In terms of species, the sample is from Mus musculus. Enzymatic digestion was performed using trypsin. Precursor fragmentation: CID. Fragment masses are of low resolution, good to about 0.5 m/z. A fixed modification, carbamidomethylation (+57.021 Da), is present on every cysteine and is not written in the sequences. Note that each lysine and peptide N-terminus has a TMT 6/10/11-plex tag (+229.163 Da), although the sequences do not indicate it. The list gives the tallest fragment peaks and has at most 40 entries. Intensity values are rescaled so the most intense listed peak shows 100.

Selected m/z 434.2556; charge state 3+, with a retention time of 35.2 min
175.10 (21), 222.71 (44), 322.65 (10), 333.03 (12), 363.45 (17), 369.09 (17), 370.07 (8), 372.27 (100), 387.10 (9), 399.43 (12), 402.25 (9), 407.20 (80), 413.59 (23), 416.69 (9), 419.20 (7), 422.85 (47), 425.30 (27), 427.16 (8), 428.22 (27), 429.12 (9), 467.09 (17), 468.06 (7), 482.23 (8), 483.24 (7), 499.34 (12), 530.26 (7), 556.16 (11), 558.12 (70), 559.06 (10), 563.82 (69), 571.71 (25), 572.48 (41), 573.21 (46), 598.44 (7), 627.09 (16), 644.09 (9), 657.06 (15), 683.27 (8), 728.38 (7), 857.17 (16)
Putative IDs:
  AQEVAELRR (0.99)
Formula: C52[13C]4H98N17[15N]O17 | Monoisotopic mass: 1299.7462 Da | Matched intensity: 49% | Bonds covered: 5 of 8 | Protein match: CAP-Gly domain-containing linker protein 1 (Clip1, Q922J3) | Protein positions: 476-484 | Protein's organism: Mus musculus | Precursor neutral mass: 1299.745 Da | Residues whose order the peaks leave open: A1-E3, L7-R8
Fragment matches:
- 175.10: y1+
- 222.71: y3++
- 322.65: y5++
- 372.27: y6++
- 427.16: y3-NH3+
- 530.26: a3+
- 556.16: y4-NH3+
- 558.12: b3+
- 559.06: b3+ M+1
- 563.82: b8++
- 573.21: y4+
- 644.09: y5+
- 657.06: b4+
- 728.38: b5+
- 857.17: b6+